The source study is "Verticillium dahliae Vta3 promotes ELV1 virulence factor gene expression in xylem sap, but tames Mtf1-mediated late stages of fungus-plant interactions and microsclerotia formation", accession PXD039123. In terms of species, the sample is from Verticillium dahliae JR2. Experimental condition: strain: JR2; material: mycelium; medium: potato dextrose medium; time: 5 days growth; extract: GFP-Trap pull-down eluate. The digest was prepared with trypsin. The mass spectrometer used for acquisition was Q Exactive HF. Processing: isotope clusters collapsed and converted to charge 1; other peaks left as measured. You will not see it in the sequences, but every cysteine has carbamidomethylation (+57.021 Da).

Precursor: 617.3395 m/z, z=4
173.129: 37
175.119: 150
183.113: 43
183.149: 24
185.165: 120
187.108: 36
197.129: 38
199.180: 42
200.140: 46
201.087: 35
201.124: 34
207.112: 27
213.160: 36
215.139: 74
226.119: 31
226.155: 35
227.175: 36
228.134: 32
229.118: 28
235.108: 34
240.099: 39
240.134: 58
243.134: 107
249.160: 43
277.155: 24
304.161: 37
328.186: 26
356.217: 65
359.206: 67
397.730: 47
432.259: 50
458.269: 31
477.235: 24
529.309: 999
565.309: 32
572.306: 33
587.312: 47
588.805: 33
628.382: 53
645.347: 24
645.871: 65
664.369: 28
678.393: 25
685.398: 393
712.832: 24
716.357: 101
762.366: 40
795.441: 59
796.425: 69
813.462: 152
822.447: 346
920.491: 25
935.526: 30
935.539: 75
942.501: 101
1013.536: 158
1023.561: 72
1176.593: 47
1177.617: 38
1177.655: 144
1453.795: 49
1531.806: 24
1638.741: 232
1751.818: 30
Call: ASVDKALHIIELYAEQGVPKER
How sure: confident
Chemical formula: C110H180N30O34 | Calculated monoisotopic mass: 2465.3278 Da | Precursor mass error: +0.4 ppm | Cleavages seen: 14 of 21 | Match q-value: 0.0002 | Species: Verticillium dahliae | Observed mass: 2465.329 Da | Stretches of unproven order: A1-A6, I10-E11, Q16-G17
Assignments:
173.129: 37 ?
175.119: 150 y1
183.113: 43 ?
183.149: 24 ?
185.165: 120 ?
187.108: 36 internal SV
197.129: 38 internal VP
199.180: 42 internal II-28
200.140: 46 internal KA
201.087: 35 internal AE
201.124: 34 ?
207.112: 27 internal YA-28
213.160: 36 ?
215.139: 74 internal IE-28
226.119: 31 ?
226.155: 35 internal PK
227.175: 36 internal II
228.134: 32 ?
229.118: 28 ?
235.108: 34 internal YA
240.099: 39 ?
240.134: 58 b3-18
243.134: 107 internal IE
249.160: 43 internal LY-28
277.155: 24 internal LY
304.161: 37 y2
328.186: 26 ?
356.217: 65 internal IIE
359.206: 67 ?
397.730: 47 ?
432.259: 50 y3
458.269: 31 ?
477.235: 24 internal ELYA
529.309: 999 y4
565.309: 32 ?
572.306: 33 b6
587.312: 47 ?
588.805: 33 y10(2+)
628.382: 53 y5
645.347: 24 y11(2+)
645.871: 65 b12(2+)
664.369: 28 ?
678.393: 25 ?
685.398: 393 b7
712.832: 24 ?
716.357: 101 ?
762.366: 40 ?
795.441: 59 y7-18
796.425: 69 y7-17
813.462: 152 y7
822.447: 346 b8
920.491: 25 ?
935.526: 30 b9
935.539: 75 ?
942.501: 101 y8
1013.536: 158 y9
1023.561: 72 ?
1176.593: 47 y10
1177.617: 38 ?
1177.655: 144 b11
1453.795: 49 b13
1531.806: 24 y13
1638.741: 232 ?
1751.818: 30 ?